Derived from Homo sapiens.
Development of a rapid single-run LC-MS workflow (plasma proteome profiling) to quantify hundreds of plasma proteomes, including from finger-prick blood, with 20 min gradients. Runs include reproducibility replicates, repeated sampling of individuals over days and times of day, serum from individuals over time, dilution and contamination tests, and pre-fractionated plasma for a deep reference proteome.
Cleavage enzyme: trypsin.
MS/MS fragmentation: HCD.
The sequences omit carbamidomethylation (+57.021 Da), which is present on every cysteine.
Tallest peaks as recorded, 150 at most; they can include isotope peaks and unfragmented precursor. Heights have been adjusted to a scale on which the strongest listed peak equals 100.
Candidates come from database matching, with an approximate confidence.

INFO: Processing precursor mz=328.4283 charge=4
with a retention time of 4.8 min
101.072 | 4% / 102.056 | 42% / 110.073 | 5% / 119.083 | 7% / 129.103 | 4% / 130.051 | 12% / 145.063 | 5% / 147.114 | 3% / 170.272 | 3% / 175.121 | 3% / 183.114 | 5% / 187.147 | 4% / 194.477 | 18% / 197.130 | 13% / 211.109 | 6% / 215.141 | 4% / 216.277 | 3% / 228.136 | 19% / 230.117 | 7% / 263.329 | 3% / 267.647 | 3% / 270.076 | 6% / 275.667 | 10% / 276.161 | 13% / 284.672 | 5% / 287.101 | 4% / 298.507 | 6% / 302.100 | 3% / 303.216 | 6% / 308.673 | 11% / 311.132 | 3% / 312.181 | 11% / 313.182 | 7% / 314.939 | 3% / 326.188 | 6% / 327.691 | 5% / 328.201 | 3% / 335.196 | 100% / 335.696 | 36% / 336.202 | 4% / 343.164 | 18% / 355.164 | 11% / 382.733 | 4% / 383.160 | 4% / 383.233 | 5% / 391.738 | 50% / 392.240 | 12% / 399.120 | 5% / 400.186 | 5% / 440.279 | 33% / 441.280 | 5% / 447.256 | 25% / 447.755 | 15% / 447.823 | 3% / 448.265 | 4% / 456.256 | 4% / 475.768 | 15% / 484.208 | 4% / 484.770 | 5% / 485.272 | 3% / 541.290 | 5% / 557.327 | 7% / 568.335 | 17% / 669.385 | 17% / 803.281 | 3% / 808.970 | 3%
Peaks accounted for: 335.196 = y5(2+), 391.738 = y6(2+), 102.056 = E immonium, 335.696 = y5(2+) M+1, 440.279 = y3, 447.256 = y7-H2O(2+), 228.136 = b2, 343.164 = b3, 568.335 = y4, 669.385 = y5, 447.755 = y7-H2O(2+) M+1, 475.768 = y8-H2O(2+), 197.130 = internal-IT-H2O, 276.161 = y4-NH3(2+), 392.240 = y6(2+) M+1, 230.117 = internal-TQ, 211.109 = b2-NH3, 303.216 = y2, 326.188 = y5-H2O(2+), 284.672 = y4(2+), 400.186 = b4, 484.770 = y8(2+), 110.073 = H immonium, 441.280 = y3 M+1, 129.103 = y1-H2O, 101.072 = Q immonium, 187.147 = internal-IT-CO, 456.256 = y7(2+), 215.141 = internal-IT, 383.160 = b4-NH3, 382.733 = y6-H2O(2+), 287.101 = internal-NN(deam)G, 302.100 = internal-N(deam)GE, 485.272 = y8(2+) M+1, 147.114 = y1
Call: LNN(deam)GEITQHRK (high)
PTMs: deamidation on N3 | Chemical formula: C54H91N19O19 | Calculated mass: 1309.6739 Da | Backbone bonds with an ion: 9 of 10 | Protein: C4b-binding protein alpha chain (C4BPA, P04003) | Position in protein: 370-380 | Measured neutral mass: 1309.684 Da | Order taken from the database: L1-N2